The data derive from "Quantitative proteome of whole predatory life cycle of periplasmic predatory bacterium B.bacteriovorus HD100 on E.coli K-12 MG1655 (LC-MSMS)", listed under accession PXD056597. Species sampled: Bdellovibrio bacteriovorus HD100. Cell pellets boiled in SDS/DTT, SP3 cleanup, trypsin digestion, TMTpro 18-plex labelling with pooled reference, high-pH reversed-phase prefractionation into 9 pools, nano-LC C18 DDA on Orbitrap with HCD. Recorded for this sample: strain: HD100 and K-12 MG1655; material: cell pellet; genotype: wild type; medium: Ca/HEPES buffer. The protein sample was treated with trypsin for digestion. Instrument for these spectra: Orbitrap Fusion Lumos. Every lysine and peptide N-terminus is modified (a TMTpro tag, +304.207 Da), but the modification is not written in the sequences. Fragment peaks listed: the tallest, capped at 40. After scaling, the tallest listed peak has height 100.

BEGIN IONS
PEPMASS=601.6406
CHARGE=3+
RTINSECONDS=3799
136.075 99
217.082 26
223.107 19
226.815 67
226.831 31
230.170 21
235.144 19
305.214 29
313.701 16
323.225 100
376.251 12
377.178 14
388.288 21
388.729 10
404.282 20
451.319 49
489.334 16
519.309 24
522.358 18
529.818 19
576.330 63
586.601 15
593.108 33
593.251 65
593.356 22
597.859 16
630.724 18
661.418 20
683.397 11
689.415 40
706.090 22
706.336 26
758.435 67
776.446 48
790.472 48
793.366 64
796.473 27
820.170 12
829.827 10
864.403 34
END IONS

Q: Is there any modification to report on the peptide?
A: No modifications to list.

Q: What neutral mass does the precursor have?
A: In daltons, 1801.900, from (m/z − 1.00728) × 3.

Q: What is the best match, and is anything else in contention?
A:
1. VDGISYASLSESDR, 0.99

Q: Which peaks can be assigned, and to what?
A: y3 (377.18), y5 (593.25), y6 (706.34), y7 (793.37), y8 (864.40), b1 (404.28), b2 (519.31), b3 (576.33), b4 (689.42), b5 (776.45), b5-H2O (758.44), a4 (661.42), internal SE (217.08), immonium Y (136.08), cleaved tag (305.21)

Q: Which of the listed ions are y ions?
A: y3, y5, y6, y7 and y8.